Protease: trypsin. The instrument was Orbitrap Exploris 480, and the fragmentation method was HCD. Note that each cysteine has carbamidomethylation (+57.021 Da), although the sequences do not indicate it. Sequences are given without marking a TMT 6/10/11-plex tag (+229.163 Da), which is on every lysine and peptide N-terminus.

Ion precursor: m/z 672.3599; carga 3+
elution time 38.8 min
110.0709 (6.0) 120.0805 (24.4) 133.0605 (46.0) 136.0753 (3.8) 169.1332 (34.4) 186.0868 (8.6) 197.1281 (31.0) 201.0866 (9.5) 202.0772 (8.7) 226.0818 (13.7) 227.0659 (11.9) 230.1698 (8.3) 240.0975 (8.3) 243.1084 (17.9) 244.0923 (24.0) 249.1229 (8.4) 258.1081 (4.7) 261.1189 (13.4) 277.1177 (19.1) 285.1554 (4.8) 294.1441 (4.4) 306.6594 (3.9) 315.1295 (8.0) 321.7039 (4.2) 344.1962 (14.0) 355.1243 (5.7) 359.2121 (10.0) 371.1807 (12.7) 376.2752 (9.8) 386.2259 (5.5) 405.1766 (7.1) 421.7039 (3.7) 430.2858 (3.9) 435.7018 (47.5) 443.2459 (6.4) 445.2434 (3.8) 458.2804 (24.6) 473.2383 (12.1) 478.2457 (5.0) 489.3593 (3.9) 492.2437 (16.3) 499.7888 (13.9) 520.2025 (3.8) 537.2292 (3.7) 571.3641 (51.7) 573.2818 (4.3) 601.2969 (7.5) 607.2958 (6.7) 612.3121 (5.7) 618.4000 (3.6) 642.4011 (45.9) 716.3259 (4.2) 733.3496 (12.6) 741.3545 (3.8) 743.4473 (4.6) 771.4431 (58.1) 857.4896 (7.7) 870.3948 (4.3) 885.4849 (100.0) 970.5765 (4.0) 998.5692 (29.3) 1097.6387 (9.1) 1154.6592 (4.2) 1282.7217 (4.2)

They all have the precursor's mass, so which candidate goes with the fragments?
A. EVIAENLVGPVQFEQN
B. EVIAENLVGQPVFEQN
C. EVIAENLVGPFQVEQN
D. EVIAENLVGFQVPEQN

B, i.e. EVIAENLVGQPVFEQN.

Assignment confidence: confident, 99%
Annotation: 133.0605 [y(1)] | 261.1189 [y(2)] | 537.2292 [y(4)] | 733.3496 [y(6)] | 359.2121 [b(1)] | 458.2804 [b(2)] | 571.3641 [b(3)] | 642.4011 [b(4)] | 771.4431 [b(5)] | 885.4849 [b(6)] | 998.5692 [b(7)] | 1097.6387 [b(8)] | 1154.6592 [b(9)] | 1282.7217 [b(10)] | 243.1084 [y(2)-H2O] | 244.0923 [y(2)-NH3] | 520.2025 [y(4)-NH3] | 716.3259 [y(6)-NH3] | 430.2858 [a(2)] | 743.4473 [a(5)] | 857.4896 [a(6)] | 970.5765 [a(7)] | 169.1332 [int. PV-CO] | 186.0868 [int. GQ] | 197.1281 [int. PV] | 201.0866 [int. AE] | 240.0975 [int. EQ-H2O] | 249.1229 [int. FE-CO] | 258.1081 [int. EQ] | 277.1177 [int. FE] | 285.1554 [int. VGQ] | 315.1295 [int. AEN] | 344.1962 [int. PVF] | 405.1766 [int. FEQ] | 473.2383 [int. PVFE] | 601.2969 [int. PVFEQ] | 120.0805 [imm(F)] | 230.1698 [tag ion]